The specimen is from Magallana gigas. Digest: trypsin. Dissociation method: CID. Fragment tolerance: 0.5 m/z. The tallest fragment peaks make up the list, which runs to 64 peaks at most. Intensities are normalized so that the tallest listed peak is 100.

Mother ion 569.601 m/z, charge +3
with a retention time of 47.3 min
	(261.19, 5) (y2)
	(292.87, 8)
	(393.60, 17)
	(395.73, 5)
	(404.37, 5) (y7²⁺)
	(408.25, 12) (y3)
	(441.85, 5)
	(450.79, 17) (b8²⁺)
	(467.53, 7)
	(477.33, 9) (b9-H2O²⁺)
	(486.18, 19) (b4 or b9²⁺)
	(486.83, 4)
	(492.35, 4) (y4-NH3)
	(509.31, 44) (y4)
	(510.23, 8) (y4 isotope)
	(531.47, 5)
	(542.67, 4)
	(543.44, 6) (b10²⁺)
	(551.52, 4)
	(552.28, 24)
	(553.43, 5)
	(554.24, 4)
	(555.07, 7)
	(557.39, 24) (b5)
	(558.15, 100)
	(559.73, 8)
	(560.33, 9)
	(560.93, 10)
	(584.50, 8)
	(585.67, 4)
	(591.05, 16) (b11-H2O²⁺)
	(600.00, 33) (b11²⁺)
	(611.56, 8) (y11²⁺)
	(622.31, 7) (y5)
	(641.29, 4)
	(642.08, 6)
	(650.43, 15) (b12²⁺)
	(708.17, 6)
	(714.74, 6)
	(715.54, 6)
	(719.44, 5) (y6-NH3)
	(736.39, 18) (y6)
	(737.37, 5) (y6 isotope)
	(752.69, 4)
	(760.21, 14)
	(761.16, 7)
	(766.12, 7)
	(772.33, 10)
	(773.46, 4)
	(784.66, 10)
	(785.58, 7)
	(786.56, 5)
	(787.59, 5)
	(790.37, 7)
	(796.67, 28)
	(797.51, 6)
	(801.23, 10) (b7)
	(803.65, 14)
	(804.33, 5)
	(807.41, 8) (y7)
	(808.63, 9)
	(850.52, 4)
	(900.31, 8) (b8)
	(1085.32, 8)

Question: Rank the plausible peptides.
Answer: QIDEAEDVANLTM[Oxidation]NK (secure)